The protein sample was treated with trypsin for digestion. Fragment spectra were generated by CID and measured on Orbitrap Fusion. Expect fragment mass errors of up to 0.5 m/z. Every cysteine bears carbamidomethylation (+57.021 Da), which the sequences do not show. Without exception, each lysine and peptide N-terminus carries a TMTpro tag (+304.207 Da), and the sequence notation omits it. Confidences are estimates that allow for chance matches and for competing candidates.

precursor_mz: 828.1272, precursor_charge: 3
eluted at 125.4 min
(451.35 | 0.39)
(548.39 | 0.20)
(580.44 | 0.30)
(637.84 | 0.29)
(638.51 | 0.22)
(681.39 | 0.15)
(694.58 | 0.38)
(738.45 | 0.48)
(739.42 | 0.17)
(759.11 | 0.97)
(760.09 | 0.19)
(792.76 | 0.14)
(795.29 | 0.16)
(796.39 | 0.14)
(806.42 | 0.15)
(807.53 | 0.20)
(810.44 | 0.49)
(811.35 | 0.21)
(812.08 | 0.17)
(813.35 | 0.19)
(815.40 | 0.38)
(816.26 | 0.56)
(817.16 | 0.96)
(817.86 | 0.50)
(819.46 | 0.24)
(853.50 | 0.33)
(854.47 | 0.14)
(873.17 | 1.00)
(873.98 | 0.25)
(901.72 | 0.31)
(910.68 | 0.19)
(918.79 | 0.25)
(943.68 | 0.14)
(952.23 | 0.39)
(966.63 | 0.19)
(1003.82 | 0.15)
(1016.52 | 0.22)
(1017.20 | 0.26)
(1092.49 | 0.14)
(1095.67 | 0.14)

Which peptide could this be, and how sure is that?
REAEELIEIEIDGTEK (very high, 99%)

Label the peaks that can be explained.
y1: 451.35
y7^2: 548.39
y2: 580.44
b8^2: 637.84
y3: 681.39
b9^2: 694.58
y4: 738.45
y4+i: 739.42
b10^2: 759.11
b11^2: 815.40
y5: 853.50
y5+i: 854.47
b12^2: 873.17
b13^2: 901.72
b14^2: 952.23
y6: 966.63
b15^2: 1016.52
y7: 1095.67

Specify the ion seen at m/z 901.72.
m/z 901.72 is b13^2: the first 13 residues (REAEELIEIEIDG), charge 2+.

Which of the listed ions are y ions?
y1, y2, y3, y4, y5, y6 and y7.

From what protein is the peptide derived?
GA-binding protein alpha chain (GABPA, Q06546), residues 4 to 19.

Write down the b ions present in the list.
b8, b9, b10, b11, b12, b13, b14 and b15.